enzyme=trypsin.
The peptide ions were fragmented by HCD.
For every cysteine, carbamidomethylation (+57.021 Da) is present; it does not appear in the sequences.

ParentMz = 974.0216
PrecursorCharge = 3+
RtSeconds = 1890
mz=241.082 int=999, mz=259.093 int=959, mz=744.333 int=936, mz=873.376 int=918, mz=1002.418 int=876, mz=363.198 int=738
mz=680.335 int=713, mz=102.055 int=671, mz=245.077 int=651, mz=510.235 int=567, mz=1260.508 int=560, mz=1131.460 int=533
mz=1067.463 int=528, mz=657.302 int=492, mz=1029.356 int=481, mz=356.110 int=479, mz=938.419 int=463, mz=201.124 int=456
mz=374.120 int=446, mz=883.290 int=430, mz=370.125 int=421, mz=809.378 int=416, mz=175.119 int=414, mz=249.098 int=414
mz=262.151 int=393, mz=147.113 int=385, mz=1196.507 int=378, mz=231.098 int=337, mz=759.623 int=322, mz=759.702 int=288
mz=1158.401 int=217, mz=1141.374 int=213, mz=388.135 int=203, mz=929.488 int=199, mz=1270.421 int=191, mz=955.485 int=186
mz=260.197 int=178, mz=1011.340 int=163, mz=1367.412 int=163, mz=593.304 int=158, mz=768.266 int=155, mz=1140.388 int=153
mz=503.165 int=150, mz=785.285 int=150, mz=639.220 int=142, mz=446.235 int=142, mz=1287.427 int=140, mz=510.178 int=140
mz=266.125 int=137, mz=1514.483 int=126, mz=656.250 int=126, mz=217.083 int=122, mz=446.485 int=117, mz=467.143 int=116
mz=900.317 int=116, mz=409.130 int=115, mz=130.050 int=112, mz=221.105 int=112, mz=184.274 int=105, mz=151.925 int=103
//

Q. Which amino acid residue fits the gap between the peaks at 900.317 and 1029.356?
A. It works out to 129.039, which fits glutamate (E) (residue mass 129.043).

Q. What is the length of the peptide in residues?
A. 23 residues in total.

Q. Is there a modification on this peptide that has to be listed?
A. Modified: yes (oxidation on M20).

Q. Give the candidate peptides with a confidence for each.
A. QHCTEEDEEEDEEEEEESFM(ox)TSR, confident, 99%

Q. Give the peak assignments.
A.
ion	m/z
imm E	102.06
y1	175.12
internal ES	217.08
internal TE	231.10
internal EE-18	241.08
internal ED	245.08
b2-17	249.10
internal EE	259.09
y2	262.15
b2	266.13
internal EED-18	356.11
y3	363.20
internal EEE-18	370.13
internal EED	374.12
internal EEE	388.14
b3-17	409.13
y4-64	446.24
internal EEDE	503.17
b4-17	510.18
y4	510.24
y5-64	593.30
b5-17	639.22
b5	656.25
y5	657.30
y6-64	680.34
y6	744.33
b6-17	768.27
b6	785.29
y7-64	809.38
y7	873.38
b7-17	883.29
b7	900.32
y8-64	938.42
y8	1002.42
b8-18	1011.34
b8	1029.36
y9-64	1067.46
y9	1131.46
b9-18	1140.39
b9-17	1141.37
b9	1158.40
y10-64	1196.51
y10	1260.51
b10-17	1270.42
b10	1287.43
b12-17	1514.48

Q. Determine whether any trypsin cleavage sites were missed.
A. No.